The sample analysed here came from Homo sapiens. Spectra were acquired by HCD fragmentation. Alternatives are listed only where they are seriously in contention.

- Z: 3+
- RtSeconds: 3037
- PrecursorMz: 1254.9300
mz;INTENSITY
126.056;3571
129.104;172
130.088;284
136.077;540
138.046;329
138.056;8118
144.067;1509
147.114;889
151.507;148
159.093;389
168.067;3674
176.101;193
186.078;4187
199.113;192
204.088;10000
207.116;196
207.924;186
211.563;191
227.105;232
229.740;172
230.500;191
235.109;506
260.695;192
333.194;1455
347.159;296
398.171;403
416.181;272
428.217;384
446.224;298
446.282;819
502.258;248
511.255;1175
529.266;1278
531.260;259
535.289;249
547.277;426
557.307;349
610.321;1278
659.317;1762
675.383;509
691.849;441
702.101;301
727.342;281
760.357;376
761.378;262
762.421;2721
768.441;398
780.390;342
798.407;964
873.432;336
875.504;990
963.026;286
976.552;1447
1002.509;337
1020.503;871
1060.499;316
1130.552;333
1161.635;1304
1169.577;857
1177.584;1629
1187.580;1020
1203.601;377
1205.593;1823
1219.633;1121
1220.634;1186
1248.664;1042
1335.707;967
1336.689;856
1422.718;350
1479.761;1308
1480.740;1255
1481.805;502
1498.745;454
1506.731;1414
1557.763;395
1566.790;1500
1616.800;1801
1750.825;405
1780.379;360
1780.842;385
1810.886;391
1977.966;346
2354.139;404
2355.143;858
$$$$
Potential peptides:
1. GM(ox)SISSATPTAGFGQPSSTTAGWSGSSSGQTLSTQLWK - good
Modified residues: oxidation on M2
Elemental formula: C160H248N44O59S
Calculated mass: 3761.7479 Da
Precursor error: +5.4 ppm
Intensity explained: 26%
Bond coverage: 15 of 37
Species: Homo sapiens
Ions assigned:
y1-18 129.104
y1-17 130.088
y1 147.114
Imm-W 159.093
y2 333.194
int(SSAT) 347.159
b5-64 428.217
y3 446.282
int(PTAGFG) 531.260
y4-17 557.307
y5 675.383
y6 762.421
y7 875.504
y8 976.552
y10 1161.635
y23^2+ 1177.584
y11 1248.664
y12 1335.707
y13 1422.718
y14 1479.761
y30^2+ 1506.731
y15 1566.790
y23 2354.139
y23 13C 2355.143